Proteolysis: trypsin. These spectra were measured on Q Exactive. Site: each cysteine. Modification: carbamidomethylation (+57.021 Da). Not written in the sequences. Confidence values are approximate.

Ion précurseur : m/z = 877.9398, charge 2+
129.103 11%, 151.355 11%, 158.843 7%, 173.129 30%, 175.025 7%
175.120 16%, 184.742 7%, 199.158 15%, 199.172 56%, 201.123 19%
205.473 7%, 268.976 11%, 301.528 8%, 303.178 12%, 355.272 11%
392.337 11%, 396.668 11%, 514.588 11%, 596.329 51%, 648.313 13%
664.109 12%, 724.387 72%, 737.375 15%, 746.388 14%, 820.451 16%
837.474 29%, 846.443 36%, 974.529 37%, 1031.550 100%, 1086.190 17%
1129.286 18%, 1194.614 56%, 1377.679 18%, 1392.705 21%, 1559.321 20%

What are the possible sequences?
SIVNM[Oxidation]YGHLQGHVQR [0.99]

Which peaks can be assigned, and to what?
173.13 [a2], 175.12 [y1], 201.12 [b2], 303.18 [y2], 596.33 [y5], 724.39 [y6], 820.45 [y7-17], 837.47 [y7], 974.53 [y8], 1031.55 [y9], 1194.61 [y10]